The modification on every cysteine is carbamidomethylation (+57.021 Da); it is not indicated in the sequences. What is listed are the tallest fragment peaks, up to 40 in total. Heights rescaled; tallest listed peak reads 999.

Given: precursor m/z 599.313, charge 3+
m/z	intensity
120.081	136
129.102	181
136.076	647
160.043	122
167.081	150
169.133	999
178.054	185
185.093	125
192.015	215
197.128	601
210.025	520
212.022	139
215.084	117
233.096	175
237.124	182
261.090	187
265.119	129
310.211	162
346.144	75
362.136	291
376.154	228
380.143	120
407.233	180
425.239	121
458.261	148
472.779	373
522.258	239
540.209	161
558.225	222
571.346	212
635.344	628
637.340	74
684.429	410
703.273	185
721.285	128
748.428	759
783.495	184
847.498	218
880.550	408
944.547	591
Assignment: EMVDTYLPVILDM(ox)IK (0.99)
Backbone bonds with an ion: 7 of 14
Taxon: Felis catus
Order not shown by the fragments: E1-M2, V3-L7, M13-K15
Identified fragments:
120.081	136	unassigned
129.102	181	y1-H2O
136.076	647	Imm-Y
160.043	122	unassigned
167.081	150	unassigned
169.133	999	unassigned
178.054	185	unassigned
185.093	125	unassigned
192.015	215	unassigned
197.128	601	unassigned
210.025	520	unassigned
212.022	139	unassigned
215.084	117	unassigned
233.096	175	a2
237.124	182	unassigned
261.090	187	b2
265.119	129	unassigned
310.211	162	internal-LPV
346.144	75	internal-MVD
362.136	291	internal-DTY-H2O
376.154	228	internal-LDM(ox)
380.143	120	internal-DTY
407.233	180	y3
425.239	121	unassigned
458.261	148	y4-CH4SO
472.779	373	y8++
522.258	239	y4
540.209	161	unassigned
558.225	222	b5-H2O
571.346	212	y5-CH4SO
635.344	628	y5
637.340	74	unassigned
684.429	410	y6-CH4SO
703.273	185	unassigned
721.285	128	b6-H2O
748.428	759	y6
783.495	184	y7-CH4SO
847.498	218	y7
880.550	408	y8-CH4SO
944.547	591	y8

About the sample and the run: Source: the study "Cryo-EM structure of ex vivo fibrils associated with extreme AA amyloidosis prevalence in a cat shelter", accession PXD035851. Species: Felis catus. Kidney amyloid fibrils extracted by collagenase digestion, Tris-EDTA homogenisation and water extraction; urea/DTT solubilised, alkylated, trypsin digested, C18 cleanup; nanoLC C18 70 min gradient, Q Exactive positive mode, top-10 HCD DDA. Digestion was done with trypsin. Measured on Q Exactive (HCD).